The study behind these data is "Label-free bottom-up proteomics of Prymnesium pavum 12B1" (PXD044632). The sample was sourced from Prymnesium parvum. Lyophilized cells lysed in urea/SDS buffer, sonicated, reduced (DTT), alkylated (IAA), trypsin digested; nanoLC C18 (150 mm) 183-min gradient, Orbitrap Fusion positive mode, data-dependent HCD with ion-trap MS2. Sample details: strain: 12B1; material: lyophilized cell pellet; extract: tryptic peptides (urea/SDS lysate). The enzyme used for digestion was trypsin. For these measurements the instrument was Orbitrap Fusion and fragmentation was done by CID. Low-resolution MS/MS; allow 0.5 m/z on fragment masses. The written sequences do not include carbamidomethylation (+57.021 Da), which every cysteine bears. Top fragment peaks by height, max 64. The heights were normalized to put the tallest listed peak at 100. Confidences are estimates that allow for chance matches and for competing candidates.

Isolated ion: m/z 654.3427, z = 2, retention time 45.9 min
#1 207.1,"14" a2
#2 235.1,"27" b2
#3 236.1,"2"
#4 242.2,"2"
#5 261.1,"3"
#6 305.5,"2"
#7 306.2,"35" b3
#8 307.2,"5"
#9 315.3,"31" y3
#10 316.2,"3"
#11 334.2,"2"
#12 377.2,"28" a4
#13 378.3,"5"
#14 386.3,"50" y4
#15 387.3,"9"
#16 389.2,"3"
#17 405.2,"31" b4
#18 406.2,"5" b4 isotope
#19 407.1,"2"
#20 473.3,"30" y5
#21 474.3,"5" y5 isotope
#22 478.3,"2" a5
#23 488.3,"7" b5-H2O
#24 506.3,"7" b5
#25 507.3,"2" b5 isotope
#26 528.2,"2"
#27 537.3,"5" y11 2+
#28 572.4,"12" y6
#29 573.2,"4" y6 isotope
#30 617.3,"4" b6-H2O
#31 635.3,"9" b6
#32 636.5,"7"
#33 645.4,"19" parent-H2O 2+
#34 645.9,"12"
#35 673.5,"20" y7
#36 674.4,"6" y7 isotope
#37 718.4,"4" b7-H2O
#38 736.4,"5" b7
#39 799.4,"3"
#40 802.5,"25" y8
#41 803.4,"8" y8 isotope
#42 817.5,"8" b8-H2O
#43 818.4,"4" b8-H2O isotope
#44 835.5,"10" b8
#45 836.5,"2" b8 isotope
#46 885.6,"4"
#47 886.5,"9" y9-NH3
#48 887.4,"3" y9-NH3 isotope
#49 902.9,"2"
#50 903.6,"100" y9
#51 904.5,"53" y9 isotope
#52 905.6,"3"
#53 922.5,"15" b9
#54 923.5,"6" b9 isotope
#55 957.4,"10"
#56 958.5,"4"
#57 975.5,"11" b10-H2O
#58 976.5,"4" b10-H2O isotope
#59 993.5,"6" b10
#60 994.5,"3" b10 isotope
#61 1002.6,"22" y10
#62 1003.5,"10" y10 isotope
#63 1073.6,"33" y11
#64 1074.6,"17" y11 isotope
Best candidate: YAAVTETVSAPAK (99%)
Calculated monoisotopic mass: 1306.6769 Da
Matched intensity: 89%
Bonds covered: 9 of 12
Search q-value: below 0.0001
Species: Prymnesium parvum
Measured neutral mass: 1306.671 Da
Residues the ladder does not order: Y1-A2, P11-K13